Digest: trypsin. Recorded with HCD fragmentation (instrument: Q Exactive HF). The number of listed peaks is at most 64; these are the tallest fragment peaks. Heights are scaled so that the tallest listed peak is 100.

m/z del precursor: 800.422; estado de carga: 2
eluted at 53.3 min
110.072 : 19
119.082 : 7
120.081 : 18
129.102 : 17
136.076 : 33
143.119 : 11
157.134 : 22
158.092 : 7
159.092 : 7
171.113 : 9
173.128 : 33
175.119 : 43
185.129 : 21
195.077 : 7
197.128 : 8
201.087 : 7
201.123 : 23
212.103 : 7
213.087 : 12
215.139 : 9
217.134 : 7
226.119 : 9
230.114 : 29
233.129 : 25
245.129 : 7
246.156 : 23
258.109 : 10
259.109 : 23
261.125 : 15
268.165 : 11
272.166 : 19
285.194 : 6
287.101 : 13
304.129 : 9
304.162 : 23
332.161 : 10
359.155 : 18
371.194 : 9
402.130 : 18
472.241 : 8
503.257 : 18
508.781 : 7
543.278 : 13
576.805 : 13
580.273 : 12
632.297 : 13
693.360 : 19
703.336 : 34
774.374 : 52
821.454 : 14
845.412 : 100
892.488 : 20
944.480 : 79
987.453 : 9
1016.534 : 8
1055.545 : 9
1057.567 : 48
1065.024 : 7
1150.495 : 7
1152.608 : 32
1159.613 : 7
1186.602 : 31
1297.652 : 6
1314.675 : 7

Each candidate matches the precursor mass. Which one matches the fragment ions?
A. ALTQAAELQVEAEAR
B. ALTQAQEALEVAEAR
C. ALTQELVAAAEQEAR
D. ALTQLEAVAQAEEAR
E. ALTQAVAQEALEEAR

C fits best. Per candidate, the matched b and y ions number 5 for A, 6 for B, 13 for C, 8 for D and 5 for E.

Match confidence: secure
Peak assignments: 845.412 y8; 944.480 y9; 774.374 y7; 1057.567 y10; 175.119 y1; 703.336 y6; 1186.602 y11; 230.114 int. TQ; 246.156 y2; 157.134 a2; 185.129 b2; 359.155 int. TQE; 503.257 y4; 543.278 b5; 632.297 y5; 143.119 int. VA-CO; 268.165 b3-H2O; 258.109 int. QE; 171.113 int. VA; 371.194 int. QEL; 215.139 int. LT; 197.128 int. LT-H2O; 472.241 int. LTQE; 201.087 int. AE; 212.103 int. TQ-H2O; 1314.675 y12; 158.092 y1-NH3; 1297.652 y12-NH3